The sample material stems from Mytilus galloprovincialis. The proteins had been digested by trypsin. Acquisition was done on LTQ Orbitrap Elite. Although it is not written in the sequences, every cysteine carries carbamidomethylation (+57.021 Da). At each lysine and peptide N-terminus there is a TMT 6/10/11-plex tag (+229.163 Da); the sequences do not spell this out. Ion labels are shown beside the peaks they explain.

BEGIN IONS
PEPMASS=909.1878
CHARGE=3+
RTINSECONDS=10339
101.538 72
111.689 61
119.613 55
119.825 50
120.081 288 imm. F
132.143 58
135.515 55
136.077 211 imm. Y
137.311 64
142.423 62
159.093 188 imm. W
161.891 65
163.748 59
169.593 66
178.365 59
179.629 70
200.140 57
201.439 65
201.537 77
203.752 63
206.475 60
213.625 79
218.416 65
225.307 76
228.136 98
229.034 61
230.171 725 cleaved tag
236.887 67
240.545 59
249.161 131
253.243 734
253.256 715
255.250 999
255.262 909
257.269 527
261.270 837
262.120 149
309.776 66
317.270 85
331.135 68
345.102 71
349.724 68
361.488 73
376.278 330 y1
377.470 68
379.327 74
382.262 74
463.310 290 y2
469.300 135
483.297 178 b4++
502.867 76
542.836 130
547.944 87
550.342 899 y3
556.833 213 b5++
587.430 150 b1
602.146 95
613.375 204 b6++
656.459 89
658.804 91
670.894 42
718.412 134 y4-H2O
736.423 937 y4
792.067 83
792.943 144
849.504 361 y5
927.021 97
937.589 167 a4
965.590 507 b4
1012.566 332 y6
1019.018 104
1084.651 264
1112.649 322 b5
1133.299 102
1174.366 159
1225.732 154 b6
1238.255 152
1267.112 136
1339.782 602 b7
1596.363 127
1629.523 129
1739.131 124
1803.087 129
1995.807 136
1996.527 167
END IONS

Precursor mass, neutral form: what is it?
2724.542 Da, the result of (m/z minus 1.00728) times 3.

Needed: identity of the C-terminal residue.
Lysine, K.

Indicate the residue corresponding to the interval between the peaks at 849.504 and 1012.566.
Subtraction gives 163.062, which matches the residue mass of tyrosine (Y) (163.063).

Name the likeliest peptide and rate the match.
1. KYSQFINFNIYIWSSK (high, 99%)

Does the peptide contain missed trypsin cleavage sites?
Cleavage did not occur after K1; the total is 1.

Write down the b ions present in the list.
b1, b4, b5, b6 and b7.

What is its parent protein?
Heat shock protein 90kDa beta (MGAL_10B072105, A0A8B6BR27), residues 273 to 288 (not unique: other genes encoding it, 1).

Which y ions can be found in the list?
y1, y2, y3, y4, y5 and y6.